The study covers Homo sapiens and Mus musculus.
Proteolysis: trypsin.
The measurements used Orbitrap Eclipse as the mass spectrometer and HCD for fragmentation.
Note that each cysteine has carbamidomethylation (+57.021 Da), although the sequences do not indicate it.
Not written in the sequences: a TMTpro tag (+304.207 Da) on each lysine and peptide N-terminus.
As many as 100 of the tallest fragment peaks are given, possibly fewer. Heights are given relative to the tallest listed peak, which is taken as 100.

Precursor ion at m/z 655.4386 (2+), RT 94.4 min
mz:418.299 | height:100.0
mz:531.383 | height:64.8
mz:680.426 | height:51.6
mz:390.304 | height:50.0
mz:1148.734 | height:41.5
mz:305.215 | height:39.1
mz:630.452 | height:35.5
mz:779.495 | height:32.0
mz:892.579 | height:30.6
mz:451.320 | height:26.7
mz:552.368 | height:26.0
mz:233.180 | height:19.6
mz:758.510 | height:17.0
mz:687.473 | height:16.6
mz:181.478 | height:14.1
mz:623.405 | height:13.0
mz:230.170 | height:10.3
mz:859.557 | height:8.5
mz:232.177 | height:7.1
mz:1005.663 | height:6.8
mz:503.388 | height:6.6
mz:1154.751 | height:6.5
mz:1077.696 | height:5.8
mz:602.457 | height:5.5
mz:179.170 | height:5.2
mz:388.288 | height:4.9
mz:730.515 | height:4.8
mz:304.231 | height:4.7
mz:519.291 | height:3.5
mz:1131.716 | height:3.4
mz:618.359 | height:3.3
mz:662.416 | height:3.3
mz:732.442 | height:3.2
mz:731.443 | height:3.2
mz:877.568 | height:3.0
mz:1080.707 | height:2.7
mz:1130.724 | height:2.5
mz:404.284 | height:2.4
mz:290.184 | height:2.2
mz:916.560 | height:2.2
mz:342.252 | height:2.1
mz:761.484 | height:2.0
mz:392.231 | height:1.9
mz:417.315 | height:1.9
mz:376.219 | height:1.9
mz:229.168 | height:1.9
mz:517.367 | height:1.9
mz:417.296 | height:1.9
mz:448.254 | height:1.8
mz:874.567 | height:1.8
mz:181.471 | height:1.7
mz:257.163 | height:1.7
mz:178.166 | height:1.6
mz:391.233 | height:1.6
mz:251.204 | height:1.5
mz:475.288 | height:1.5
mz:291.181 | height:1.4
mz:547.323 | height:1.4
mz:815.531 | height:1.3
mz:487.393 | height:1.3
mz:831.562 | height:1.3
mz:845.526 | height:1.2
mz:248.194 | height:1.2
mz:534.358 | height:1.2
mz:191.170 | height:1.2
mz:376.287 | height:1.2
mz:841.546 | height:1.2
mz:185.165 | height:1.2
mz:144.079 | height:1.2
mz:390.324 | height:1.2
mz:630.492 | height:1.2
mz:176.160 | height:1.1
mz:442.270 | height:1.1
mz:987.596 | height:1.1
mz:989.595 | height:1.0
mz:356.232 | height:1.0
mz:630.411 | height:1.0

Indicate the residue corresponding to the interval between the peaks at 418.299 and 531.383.
The difference is 113.084, which corresponds to leucine or isoleucine (L/I), residue mass 113.084.

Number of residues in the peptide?
It contains 7 residues.

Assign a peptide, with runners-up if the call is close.
IIVGATK (0.99)

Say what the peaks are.
418.299 [b1], 531.383 [b2], 680.426 [y4], 390.304 [a1], 305.215 [tag ion], 630.452 [b3], 779.495 [y5], 892.579 [y6], 451.320 [y1], 552.368 [y2], 758.510 [b5], 687.473 [b4], 623.405 [y3], 859.557 [b6], 503.388 [a2], 602.457 [a3], 730.515 [a5], 662.416 [y4-H2O], 761.484 [y5-H2O], 874.567 [y6-H2O], 831.562 [a6], 534.358 [y2-H2O], 841.546 [b6-H2O]

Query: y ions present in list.
y1, y2, y3, y4, y5 and y6.

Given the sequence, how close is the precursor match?
The theoretical value, m/z 655.4386, yields a relative error of 0.0 ppm.

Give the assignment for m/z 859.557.
m/z 859.557 = b6; the first 6 residues (IIVGAT), charge 1+.

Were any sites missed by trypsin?
Missed sites: 0.